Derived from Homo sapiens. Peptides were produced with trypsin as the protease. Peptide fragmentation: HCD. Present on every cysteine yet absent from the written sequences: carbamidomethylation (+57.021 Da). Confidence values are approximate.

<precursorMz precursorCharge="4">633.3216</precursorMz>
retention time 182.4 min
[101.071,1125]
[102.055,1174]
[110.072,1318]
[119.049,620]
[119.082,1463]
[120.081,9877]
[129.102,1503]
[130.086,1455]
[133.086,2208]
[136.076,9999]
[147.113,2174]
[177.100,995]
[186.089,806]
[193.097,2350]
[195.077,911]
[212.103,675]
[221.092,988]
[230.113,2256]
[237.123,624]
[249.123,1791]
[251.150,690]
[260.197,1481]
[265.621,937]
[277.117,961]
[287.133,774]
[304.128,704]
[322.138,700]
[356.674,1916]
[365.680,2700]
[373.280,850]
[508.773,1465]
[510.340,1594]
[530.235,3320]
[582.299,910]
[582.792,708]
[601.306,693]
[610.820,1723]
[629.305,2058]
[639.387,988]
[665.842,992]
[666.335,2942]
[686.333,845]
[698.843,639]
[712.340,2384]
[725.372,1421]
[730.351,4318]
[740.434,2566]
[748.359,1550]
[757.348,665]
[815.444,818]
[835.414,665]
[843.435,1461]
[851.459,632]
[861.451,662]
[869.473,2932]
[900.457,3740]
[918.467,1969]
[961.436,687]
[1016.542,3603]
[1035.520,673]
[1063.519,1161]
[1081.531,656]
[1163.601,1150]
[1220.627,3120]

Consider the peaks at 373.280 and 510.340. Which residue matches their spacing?
The gap comes to 137.060. The residue that fits is histidine (H), residue mass 137.059.

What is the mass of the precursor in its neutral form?
Applying (m/z − 1.00728) × 4 yields 2529.257 Da.

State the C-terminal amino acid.
Lysine (K).

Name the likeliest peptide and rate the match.
EFDRVTLGYTQGFFETEHLLK, 99%

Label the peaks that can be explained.
- immonium Q, 101.071
- a1, 102.055
- immonium H, 110.072
- immonium F, 120.081
- y1-H2O, 129.102
- y1-NH3, 130.086
- immonium Y, 136.076
- y1, 147.113
- internal QG, 186.089
- internal GY-CO, 193.097
- internal TQ-H2O, 212.103
- internal GY, 221.092
- internal TQ, 230.113
- a2, 249.123
- internal HL, 251.150
- y2, 260.197
- b4-H2O++, 265.621
- b2, 277.117
- internal TQG, 287.133
- internal GYT-H2O, 304.128
- internal GYT, 322.138
- b6-H2O++, 365.680
- y3, 373.280
- y8++, 508.773
- y4, 510.340
- b4-H2O, 530.235
- b10-H2O++, 582.792
- y10++, 610.820
- b5-H2O, 629.305
- y5, 639.387
- y11-H2O++, 665.842
- y11-NH3++, 666.335
- y12++, 725.372
- b6-H2O, 730.351
- y6, 740.434
- b6, 748.359
- y14++, 835.414
- b7-H2O, 843.435
- y7-H2O, 851.459
- b7, 861.451
- y7, 869.473
- b8-H2O, 900.457
- b8, 918.467
- y8, 1016.542
- b9-H2O, 1063.519
- b9, 1081.531
- y9, 1163.601
- y10, 1220.627

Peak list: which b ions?
b2, b6, b7, b8 and b9.

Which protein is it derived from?
UDP-glucuronosyltransferase 1A4 (UGT1A4, P22310), residues 88 to 108.

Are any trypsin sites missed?
1; cleavage was missed after R4.